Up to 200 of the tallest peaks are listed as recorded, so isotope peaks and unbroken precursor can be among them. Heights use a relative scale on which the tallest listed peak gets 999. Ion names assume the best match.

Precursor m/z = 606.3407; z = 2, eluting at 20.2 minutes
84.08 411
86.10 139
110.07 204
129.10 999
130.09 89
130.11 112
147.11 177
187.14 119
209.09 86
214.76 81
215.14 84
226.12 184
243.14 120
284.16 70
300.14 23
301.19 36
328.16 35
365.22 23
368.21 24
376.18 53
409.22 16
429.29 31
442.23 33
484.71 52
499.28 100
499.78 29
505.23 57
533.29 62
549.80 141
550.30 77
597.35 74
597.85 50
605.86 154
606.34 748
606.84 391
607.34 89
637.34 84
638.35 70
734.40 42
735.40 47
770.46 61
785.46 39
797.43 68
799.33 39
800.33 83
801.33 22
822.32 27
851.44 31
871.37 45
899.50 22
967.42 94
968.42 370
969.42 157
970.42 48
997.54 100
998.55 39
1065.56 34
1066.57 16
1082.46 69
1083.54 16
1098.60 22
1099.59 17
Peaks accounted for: y1 +K at 147.11, y6 at 797.43, y8 +SL at 997.54, y8^2 at 499.28, y9 +T at 1098.60, y9^2 at 549.80, b2 +IT at 215.14, b9^2 at 533.29, y1-H2O at 129.10, y1-NH3 at 130.09, b3-H2O at 284.16, a2 at 187.14, precursor^2 at 606.34, imm. K-NH3 at 84.08, imm. L/I at 86.10, imm. H at 110.07, y1-H2O+i at 130.11, y8^2+i at 499.78, y9^2+i at 550.30, precursor^2+i at 606.84, precursor^2+2i at 607.34, y8+i at 998.55
Shortlist:
1. ITSLHREVEK | 90%
Modified residues: none | Monoisotopic mass: 1210.6670 Da | Error: -0.1 ppm | Share of listed intensity explained: 62% | Bonds covered: 4 of 9 | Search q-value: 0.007 | Observed mass: 1210.667 Da

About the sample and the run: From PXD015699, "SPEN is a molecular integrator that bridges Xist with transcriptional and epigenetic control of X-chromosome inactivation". The material is from Mus musculus. Sample details: material: nuclear extract; extract: GFP-trap immunoprecipitate. The proteins underwent trypsin digestion. The instrument was Q Exactive HF-X, and the fragmentation method was HCD.